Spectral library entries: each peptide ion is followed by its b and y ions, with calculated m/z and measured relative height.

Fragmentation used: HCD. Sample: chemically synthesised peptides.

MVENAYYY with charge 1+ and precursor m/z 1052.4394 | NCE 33
182.081 | 3% (y1)
231.116 | 37% (b2)
345.145 | 16% (y2)
360.159 | 28% (b3)
474.202 | 24% (b4)
508.208 | 2% (y3)
545.239 | 100% (b5)
708.302 | 12% (b6)
871.365 | 3% (b7)

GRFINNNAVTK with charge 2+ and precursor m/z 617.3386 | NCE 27
147.113 | 27% (y1)
214.130 | 5% (b2)
248.160 | 83% (y2)
347.229 | 17% (y3)
408.709 | 20% (b7^2)
418.266 | 7% (y4)
444.228 | 32% (b8^2)
474.282 | 7% (b4)
544.286 | 15% (b10^2)
588.325 | 6% (b5)
702.368 | 6% (b6)
760.395 | 7% (y7)
816.411 | 12% (b7)
873.479 | 5% (y8)
887.448 | 54% (b8)
986.517 | 100% (b9)
1020.547 | 8% (y9)
1087.564 | 37% (b10)

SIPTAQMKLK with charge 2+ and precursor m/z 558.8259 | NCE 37
147.113 | 24% (y1)
201.123 | 20% (b2)
260.197 | 20% (y2)
359.718 | 2% (y6^2)
388.292 | 17% (y3)
410.241 | 7% (y7^2)
458.768 | 100% (y8^2)
515.310 | 2% (y9^2)
519.332 | 24% (y4)
647.391 | 15% (y5)
718.428 | 70% (y6)
819.476 | 83% (y7)
916.528 | 70% (y8)

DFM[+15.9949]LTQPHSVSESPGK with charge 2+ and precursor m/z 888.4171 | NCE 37
147.113 | 18% (y1)
204.134 | 33% (y2)
263.103 | 35% (b2)
301.187 | 100% (y3)
388.219 | 28% (y4)
410.138 | 84% (b3)
464.230 | 7% (y9^2)
512.757 | 3% (y10^2)
517.262 | 5% (y5)
523.222 | 9% (b4)
604.294 | 23% (y6)
624.270 | 6% (b5)
703.362 | 13% (y7)
790.394 | 27% (y8)
927.453 | 17% (y9)
1024.506 | 76% (y10)
1253.612 | 14% (y12)
1366.696 | 6% (y13)

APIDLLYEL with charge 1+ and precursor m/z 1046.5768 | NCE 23
282.181 | 1% (b3)
397.208 | 13% (b4)
424.208 | 3% (y3)
510.292 | 47% (b5)
537.292 | 4% (y4)
623.376 | 99% (b6)
650.376 | 5% (y5)
765.403 | 3% (y6)
786.440 | 76% (b7)
915.482 | 100% (b8)
975.540 | 4% (y8)

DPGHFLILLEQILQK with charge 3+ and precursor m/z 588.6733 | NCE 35
147.113 | 40% (y1)
275.171 | 17% (y2)
334.164 | 5% (b6^2)
388.255 | 45% (y3)
390.706 | 14% (b7^2)
407.167 | 6% (b4)
447.248 | 25% (b8^2)
501.340 | 22% (y4)
554.236 | 17% (b5)
629.398 | 23% (y5)
667.320 | 77% (b6)
758.441 | 72% (y6)
780.404 | 100% (b7)
871.525 | 62% (y7)
893.488 | 53% (b8)
984.609 | 19% (y8)
1006.572 | 14% (b9)

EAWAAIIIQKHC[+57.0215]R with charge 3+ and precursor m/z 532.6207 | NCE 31
175.119 | 8% (y1)
201.087 | 7% (b2)
335.150 | 10% (y2)
387.166 | 2% (b3)
421.227 | 21% (y6^2)
472.209 | 30% (y3)
477.769 | 38% (y7^2)
534.311 | 44% (y8^2)
569.829 | 81% (y9^2)
600.303 | 17% (y4)
605.348 | 100% (y10^2)
698.388 | 31% (y11^2)
728.362 | 28% (y5)
733.906 | 4% (y12^2)
841.446 | 29% (y6)
954.530 | 13% (y7)
1067.614 | 2% (y8)

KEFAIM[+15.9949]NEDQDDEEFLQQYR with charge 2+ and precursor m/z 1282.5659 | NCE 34
175.119 | 53% (y1)
258.145 | 53% (b2)
338.182 | 63% (y2)
405.213 | 42% (b3)
466.241 | 70% (y3)
476.250 | 80% (b4)
589.334 | 83% (b5)
594.299 | 100% (y4)
707.383 | 77% (y5)
736.370 | 16% (b6)
850.413 | 9% (b7)
854.452 | 89% (y6)
979.455 | 12% (b8)
983.495 | 50% (y7)
1094.482 | 21% (b9)
1112.537 | 79% (y8)
1227.564 | 58% (y9)
1342.591 | 33% (y10)
1470.650 | 16% (y11)
1585.677 | 12% (y12)

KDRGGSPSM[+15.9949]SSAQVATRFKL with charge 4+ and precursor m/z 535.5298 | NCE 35
132.102 | 51% (y1)
244.129 | 4% (b2)
260.197 | 9% (y2)
301.156 | 8% (b6^2)
349.683 | 9% (b7^2)
368.229 | 8% (y6^2)
393.199 | 18% (b8^2)
417.763 | 8% (y7^2)
466.716 | 20% (b9^2)
510.232 | 14% (b10^2)
514.273 | 6% (b5)
553.748 | 17% (b11^2)
560.827 | 7% (y10^2)
589.267 | 30% (b12^2)
601.305 | 21% (b6)
604.343 | 46% (y11^2)
653.296 | 31% (b13^2)
664.414 | 39% (y5)
677.861 | 10% (y12^2)
702.830 | 7% (b14^2)
735.451 | 100% (y6)
785.390 | 9% (b8)
834.520 | 48% (y7)
962.578 | 14% (y8)
1033.615 | 5% (y9)

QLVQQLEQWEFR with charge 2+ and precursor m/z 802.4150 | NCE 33
175.119 | 34% (y1)
242.150 | 100% (b2)
322.187 | 74% (y2)
341.218 | 71% (b3)
469.277 | 18% (b4)
568.280 | 1% (y8^2)
597.336 | 5% (b5)
632.309 | 2% (y9^2)
637.309 | 48% (y4)
710.420 | 2% (b6)
765.368 | 58% (y5)
839.462 | 1% (b7)
894.410 | 93% (y6)
1007.495 | 87% (y7)
1135.553 | 72% (y8)
1263.612 | 88% (y9)
1362.680 | 68% (y10)
1475.764 | 4% (y11)

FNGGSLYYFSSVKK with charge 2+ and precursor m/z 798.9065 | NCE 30
147.113 | 23% (y1)
262.119 | 59% (b2)
275.208 | 28% (y2)
319.140 | 18% (b3)
374.276 | 7% (y3)
376.162 | 20% (b4)
461.308 | 16% (y4)
463.194 | 4% (b5)
548.340 | 30% (y5)
611.329 | 6% (y10^2)
639.840 | 7% (y11^2)
668.351 | 22% (y12^2)
695.409 | 50% (y6)
725.372 | 25% (y13^2)
739.341 | 5% (b7)
858.472 | 82% (y7)
1021.535 | 100% (y8)
1134.619 | 47% (y9)
1221.651 | 25% (y10)
1278.673 | 21% (y11)
1335.694 | 68% (y12)
1449.737 | 10% (y13)

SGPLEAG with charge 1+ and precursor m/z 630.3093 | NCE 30
242.114 | 46% (b3)
276.119 | 8% (y3)
355.198 | 48% (b4)
484.240 | 100% (b5)
486.256 | 49% (y5)
543.277 | 6% (y6)
555.277 | 58% (b6)

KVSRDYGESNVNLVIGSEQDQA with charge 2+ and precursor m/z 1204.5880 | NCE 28
218.114 | 6% (y2)
333.140 | 11% (y3)
461.199 | 23% (y4)
471.304 | 6% (b4)
586.331 | 25% (b5)
590.242 | 10% (y5)
675.326 | 5% (b12^2)
677.274 | 8% (y6)
731.868 | 19% (b13^2)
734.295 | 62% (y7)
749.394 | 11% (b6)
781.402 | 16% (b14^2)
806.416 | 6% (b7)
837.944 | 18% (b15^2)
847.379 | 100% (y8)
866.455 | 3% (b16^2)
909.971 | 3% (b17^2)
935.458 | 23% (b8)
946.448 | 31% (y9)
974.492 | 11% (b18^2)
1022.490 | 4% (b9)
1038.521 | 22% (b19^2)
1059.532 | 6% (y10)
1096.035 | 72% (b20^2)
1136.533 | 9% (b10)
1140.541 | 4% (y21^2)
1160.064 | 36% (b21^2)
1173.575 | 9% (y11)
1235.601 | 23% (b11)
1349.644 | 7% (b12)
1462.729 | 12% (b13)
1561.797 | 12% (b14)
1674.881 | 4% (b15)

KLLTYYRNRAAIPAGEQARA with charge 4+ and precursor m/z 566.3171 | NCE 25
400.206 | 11% (y8^2)
445.252 | 22% (y4)
544.651 | 22% (b14^3)
606.672 | 11% (b16^3)
631.316 | 11% (y6)
674.361 | 67% (y18^3)
712.055 | 100% (y19^3)
732.428 | 11% (b12^2)